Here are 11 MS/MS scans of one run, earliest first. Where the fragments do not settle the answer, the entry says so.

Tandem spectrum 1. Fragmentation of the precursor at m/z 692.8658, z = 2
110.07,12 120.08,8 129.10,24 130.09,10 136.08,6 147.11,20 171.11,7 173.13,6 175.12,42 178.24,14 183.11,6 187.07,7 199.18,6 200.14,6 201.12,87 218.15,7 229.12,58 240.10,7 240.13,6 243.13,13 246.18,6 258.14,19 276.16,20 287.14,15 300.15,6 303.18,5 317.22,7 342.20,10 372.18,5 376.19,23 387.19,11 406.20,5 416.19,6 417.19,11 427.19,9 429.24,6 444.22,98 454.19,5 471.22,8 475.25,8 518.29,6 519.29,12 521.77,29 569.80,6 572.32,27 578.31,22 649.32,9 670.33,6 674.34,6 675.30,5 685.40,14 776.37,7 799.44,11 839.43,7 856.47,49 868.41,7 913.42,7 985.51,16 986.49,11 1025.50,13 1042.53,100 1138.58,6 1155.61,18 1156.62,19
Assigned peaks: 175.12 (y1 +R) | 444.22 (y4 +PGD) | 572.32 (y5 +K) | 685.40 (y6 +L) | 799.44 (y7 +N) | 856.47 (y8 +G) | 985.51 (y9 +E) | 1042.53 (y10 +G) | 521.77 (y10++) | 1155.61 (y11 +I) | 578.31 (y11++) | 229.12 (b2 +DL) | 342.20 (b3 +I) | 519.29 (b10++) | 427.19 (y4-NH3) | 839.43 (y8-NH3) | 1025.50 (y10-NH3) | 1138.58 (y11-NH3) | 569.80 (y11-NH3++) | 201.12 (a2) | 171.11 (internal IG) | 187.07 (internal GE) | 300.15 (internal IGE) | 1156.62 (y11 M+1)
Ranking:
- DLIGEGNLKPGDR via the M+1 peak: high
Formula: C58H98N18O21
Theoretical neutral mass: 1382.7154 Da
Cleavages seen: 10 of 12
Residues the ladder does not order: D1-L2, G11-D12

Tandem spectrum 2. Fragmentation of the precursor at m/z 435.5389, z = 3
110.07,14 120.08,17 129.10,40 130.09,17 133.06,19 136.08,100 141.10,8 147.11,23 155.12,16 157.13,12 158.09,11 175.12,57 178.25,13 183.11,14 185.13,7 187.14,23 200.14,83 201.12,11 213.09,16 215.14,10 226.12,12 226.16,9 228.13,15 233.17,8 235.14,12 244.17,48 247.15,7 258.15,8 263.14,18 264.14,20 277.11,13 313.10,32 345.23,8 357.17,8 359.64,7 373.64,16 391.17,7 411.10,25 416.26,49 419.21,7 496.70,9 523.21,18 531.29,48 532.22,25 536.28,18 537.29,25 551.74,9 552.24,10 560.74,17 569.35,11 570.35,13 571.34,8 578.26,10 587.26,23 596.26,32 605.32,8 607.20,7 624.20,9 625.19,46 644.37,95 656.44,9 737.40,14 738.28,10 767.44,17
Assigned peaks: 147.11 (y1 +K) | 560.74 (y10++) | 596.26 (y11++ +A) | 185.13 (b2 +IA) | 129.10 (y1-H2O) | 130.09 (y1-NH3) | 258.15 (y2-H2O) | 551.74 (y10-H2O++) | 552.24 (y10-NH3++) | 587.26 (y11-H2O++) | 157.13 (a2) | 244.17 (a3) | 136.08 (immonium Y)
Ranking:
- IASYGSEVALEK with a calcium ion in place of two protons (+37.947 Da); the site is not settled: very low

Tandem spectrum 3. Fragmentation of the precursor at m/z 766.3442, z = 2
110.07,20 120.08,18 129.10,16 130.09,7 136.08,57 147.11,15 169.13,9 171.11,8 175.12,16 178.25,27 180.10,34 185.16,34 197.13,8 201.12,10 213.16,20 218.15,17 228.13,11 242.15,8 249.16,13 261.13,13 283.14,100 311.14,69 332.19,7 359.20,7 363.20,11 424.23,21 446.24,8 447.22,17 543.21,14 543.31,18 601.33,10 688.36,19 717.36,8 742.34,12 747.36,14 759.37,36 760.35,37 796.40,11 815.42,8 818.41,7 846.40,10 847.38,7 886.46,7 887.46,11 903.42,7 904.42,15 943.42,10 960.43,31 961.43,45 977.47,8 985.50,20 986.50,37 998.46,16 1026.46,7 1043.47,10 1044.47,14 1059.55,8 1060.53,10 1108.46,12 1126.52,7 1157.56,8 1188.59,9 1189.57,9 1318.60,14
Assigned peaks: 147.11 (y1 +K) | 218.15 (y2 +A) | 332.19 (y3 +N) | 447.22 (y4 +N[+0.9840]) | 760.35 (y7 +PTD) | 847.38 (y8 +S) | 961.43 (y10 +GG) | 1108.46 (y11 +M[+15.9949]) | 311.14 (b2 +YF) | 424.23 (b3 +L) | 129.10 (y1-H2O) | 130.09 (y1-NH3) | 201.12 (y2-NH3) | 742.34 (y7-H2O) | 943.42 (y10-H2O) | 1044.47 (y11-CH4SO) | 283.14 (a2) | 261.13 (internal LM[+15.9949]) | 543.21 (internal PTDN[+0.9840]N) | 120.08 (immonium F) | 136.08 (immonium Y)
Ranking:
- YFLM[+15.9949]GGSPTDN[+0.9840]NAK: medium
- YFLM[+15.9949]GGSPTDNN[+0.9840]AK: very low

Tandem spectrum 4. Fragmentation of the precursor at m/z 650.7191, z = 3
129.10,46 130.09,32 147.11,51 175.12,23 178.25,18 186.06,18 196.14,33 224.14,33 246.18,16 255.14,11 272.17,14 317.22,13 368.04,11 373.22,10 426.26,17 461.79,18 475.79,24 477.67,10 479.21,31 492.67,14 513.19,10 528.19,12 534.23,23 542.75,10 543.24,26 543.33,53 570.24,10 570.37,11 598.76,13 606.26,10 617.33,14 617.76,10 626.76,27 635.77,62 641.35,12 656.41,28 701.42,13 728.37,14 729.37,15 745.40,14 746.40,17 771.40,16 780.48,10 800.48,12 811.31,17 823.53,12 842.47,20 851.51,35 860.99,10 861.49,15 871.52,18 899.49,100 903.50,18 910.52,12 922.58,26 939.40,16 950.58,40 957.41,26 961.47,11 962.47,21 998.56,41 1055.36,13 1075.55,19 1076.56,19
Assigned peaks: 175.12 (y1 +R) | 272.17 (y2 +P) | 373.22 (y3 +T) | 543.33 (y5 +GL) | 656.41 (y6 +L) | 842.47 (y8 +GE) | 899.49 (y9 +G) | 998.56 (y10 +V) | 860.99 (y17++) | 910.52 (y18++ +V) | 780.48 (b7) | 851.51 (b8 +A) | 426.26 (b8++) | 950.58 (b9 +V) | 475.79 (b9++) | 255.14 (y2-NH3) | 317.22 (b6-H2O++) | 922.58 (a9)
Ranking:
- KVIRPGEAVVGGELGLTPR via the M+2 peak: high
Formula: C86H150N26O25
Theoretical neutral mass: 1947.1265 Da
Cleavages seen: 12 of 18
Residues the ladder does not order: I3-E7, G12-E13, G15-L16

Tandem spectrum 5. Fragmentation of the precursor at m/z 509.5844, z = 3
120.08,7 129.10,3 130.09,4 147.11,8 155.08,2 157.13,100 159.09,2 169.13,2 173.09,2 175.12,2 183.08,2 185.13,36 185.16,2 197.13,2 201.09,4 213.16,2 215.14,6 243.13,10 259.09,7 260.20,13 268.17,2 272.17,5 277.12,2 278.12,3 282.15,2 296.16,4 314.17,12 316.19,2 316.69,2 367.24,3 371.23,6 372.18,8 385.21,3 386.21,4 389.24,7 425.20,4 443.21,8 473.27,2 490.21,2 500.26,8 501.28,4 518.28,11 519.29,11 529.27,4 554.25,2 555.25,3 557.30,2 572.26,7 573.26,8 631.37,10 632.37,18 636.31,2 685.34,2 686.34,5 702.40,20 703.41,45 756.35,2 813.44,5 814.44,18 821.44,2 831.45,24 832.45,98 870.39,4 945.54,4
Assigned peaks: none
Ranking: no peptide assigned

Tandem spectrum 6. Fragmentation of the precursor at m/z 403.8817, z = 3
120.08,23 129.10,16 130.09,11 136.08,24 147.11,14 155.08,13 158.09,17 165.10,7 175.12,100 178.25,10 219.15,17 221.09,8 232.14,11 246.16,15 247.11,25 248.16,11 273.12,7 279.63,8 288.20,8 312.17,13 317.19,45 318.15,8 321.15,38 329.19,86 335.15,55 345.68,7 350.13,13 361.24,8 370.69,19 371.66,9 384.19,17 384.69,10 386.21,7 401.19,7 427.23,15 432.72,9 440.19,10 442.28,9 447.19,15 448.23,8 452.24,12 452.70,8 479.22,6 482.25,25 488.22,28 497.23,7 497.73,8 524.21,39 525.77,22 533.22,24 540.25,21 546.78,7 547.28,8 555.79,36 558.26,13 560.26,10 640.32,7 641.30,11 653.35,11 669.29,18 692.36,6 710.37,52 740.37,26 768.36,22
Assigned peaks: 175.12 (y1 +R) | 232.14 (y2 +G) | 329.19 (y3 +P) | 165.10 (y3++) | 442.28 (y4 +I) | 432.72 (y8++) | 482.25 (y9++ +V) | 555.79 (y10++ +F) | 669.29 (b6) | 768.36 (b7 +V) | 158.09 (y1-NH3) | 312.17 (y3-NH3) | 546.78 (y10-H2O++) | 219.15 (a2) | 740.37 (a7) | 120.08 (immonium F) | 547.28 (y10-H2O++ M+1)
Ranking:
- VFVVGEVIPGR plus a calcium ion in place of two protons (+37.947 Da), site not determined: fairly high

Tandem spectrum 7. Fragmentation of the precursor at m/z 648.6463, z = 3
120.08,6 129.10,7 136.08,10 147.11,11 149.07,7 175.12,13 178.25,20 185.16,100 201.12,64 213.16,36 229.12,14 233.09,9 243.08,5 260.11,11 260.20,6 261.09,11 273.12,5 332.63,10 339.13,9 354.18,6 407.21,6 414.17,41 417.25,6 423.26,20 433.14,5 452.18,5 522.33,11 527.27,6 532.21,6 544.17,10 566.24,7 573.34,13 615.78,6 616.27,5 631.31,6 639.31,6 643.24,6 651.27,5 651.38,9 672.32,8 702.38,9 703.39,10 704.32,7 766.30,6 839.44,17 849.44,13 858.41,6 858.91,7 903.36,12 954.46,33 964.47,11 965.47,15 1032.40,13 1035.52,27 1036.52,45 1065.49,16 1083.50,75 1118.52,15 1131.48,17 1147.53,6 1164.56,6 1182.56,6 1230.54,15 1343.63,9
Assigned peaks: 175.12 (y1 +R) | 407.21 (y3 +TM) | 766.30 (y6 +DED) | 903.36 (y7 +H) | 452.18 (y7++) | 1032.40 (y8 +E) | 1131.48 (y9 +V) | 566.24 (y9++) | 1230.54 (y10 +V) | 615.78 (y10++) | 1343.63 (y11 +I) | 672.32 (y11++) | 229.12 (b2 +DL) | 201.12 (a2) | 273.12 (internal GNT)
Ranking:
- DLGNTVIVVEHDEDTMR via the M+1 peak: fairly high
Formula: C80H131N23O31S
Theoretical neutral mass: 1941.9102 Da
Cleavages seen: 9 of 16
Residues the ladder does not order: D1-L2, G3-V6, D12-D14, T15-M16

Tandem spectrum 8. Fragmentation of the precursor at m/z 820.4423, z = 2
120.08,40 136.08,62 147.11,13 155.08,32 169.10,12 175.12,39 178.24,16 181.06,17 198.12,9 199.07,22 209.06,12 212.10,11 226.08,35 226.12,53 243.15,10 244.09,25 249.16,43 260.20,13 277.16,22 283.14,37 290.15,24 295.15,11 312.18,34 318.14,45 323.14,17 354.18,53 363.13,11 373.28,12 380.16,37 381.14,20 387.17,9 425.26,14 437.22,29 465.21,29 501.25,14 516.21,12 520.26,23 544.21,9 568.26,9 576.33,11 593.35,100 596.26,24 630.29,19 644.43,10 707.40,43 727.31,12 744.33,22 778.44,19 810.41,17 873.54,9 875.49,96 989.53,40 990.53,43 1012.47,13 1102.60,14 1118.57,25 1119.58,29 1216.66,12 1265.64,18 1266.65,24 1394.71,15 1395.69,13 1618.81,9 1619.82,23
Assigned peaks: 147.11 (y1 +K) | 260.20 (y2 +L) | 373.28 (y3 +L) | 644.43 (y6 +SAI) | 873.54 (y8 +TQ) | 1216.66 (y11 +NND) | 277.16 (b2 +IY) | 520.26 (b4-H2O) | 249.16 (a2) | 120.08 (immonium F) | 136.08 (immonium Y)
Ranking:
- IYFNNDTQSAILLK: fairly high
Formula: C75H118N18O23
Theoretical neutral mass: 1638.8617 Da
Error: +5.1 ppm
Cleavages seen: 7 of 13
Residues the ladder does not order: I1-Y2, N4-D6, T7-Q8, S9-I11

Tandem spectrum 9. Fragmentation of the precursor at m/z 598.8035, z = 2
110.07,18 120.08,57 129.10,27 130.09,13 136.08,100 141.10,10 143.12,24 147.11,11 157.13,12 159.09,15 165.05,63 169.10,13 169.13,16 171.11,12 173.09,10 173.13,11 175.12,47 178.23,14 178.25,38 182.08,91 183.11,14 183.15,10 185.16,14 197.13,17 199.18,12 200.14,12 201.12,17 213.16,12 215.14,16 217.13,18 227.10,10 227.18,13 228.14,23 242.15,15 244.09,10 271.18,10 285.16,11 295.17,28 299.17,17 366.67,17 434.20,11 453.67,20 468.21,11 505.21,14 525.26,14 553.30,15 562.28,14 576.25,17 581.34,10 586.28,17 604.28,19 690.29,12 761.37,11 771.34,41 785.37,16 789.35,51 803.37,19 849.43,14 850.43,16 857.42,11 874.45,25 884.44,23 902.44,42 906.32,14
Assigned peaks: 182.08 (y1 +Y) | 295.17 (y2 +I) | 604.28 (b7) | 789.35 (b10 +AGG) | 902.44 (b11 +L) | 771.34 (b10-H2O) | 129.10 (a2) | 874.45 (a11) | 228.14 (internal GGL) | 244.09 (internal GDA) | 299.17 (internal AGGL) | 120.08 (immonium F) | 136.08 (immonium Y)
Ranking:
- VGGGDAFAGGLIY: medium

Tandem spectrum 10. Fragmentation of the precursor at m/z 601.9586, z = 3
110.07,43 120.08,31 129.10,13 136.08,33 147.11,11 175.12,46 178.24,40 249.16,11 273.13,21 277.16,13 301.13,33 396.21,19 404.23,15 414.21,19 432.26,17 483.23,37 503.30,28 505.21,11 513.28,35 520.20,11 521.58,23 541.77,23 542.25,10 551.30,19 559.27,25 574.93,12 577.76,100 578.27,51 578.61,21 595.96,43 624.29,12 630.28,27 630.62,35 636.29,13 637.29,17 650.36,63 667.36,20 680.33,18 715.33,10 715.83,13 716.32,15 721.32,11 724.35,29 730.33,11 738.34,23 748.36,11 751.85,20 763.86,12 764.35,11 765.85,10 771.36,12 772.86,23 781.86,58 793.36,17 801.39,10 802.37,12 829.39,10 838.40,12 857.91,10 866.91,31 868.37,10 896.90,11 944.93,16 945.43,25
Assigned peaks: 175.12 (y1 +R) | 432.26 (y4 +SAV) | 503.30 (y5 +A) | 650.36 (y6 +F) | 624.29 (y11++) | 724.35 (y13++ +SI) | 781.86 (y14++ +D) | 521.58 (y14+++) | 838.40 (y15++ +I) | 559.27 (y15+++) | 866.91 (y16++ +G) | 715.83 (y13-NH3++) | 772.86 (y14-H2O++) | 829.39 (y15-H2O++) | 857.91 (y16-H2O++) | 595.96 (prec-H2O+++) | 120.08 (immonium F) | 136.08 (immonium Y)
Ranking:
- AGIDSIYLAPDFASAVR + a calcium ion in place of two protons (+37.947 Da) (site open): fairly high

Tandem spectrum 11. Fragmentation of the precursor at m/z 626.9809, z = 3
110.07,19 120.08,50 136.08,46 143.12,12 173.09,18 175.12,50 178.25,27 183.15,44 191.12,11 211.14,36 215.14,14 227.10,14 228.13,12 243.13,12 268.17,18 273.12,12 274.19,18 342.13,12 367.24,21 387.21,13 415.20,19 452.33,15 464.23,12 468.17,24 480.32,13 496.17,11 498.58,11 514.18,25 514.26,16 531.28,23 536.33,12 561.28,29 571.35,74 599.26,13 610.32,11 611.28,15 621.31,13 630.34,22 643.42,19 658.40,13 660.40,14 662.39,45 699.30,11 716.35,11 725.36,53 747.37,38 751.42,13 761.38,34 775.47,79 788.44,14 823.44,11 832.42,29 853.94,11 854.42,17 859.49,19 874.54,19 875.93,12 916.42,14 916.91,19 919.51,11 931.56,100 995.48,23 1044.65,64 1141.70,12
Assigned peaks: 175.12 (y1 +R) | 658.40 (y6) | 747.37 (y15++) | 875.93 (y18++ +GSL) | 273.12 (b4) | 415.20 (y4-NH3) | 621.31 (prec-NH3+++)
Ranking:
- GAGSLPTASAVVGDIIEGAR with a calcium ion in place of two protons (+37.947 Da); the site is not settled: very low

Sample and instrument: The sample comes from Moorella thermoacetica ATCC 39073. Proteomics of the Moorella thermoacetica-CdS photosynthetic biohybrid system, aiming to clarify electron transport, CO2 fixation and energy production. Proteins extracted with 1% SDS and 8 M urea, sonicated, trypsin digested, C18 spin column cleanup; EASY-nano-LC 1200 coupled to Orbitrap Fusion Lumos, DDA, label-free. Sample conditions: strain: ATCC 39073. Protease: trypsin. Instrument and fragmentation method: Orbitrap Fusion Lumos, HCD.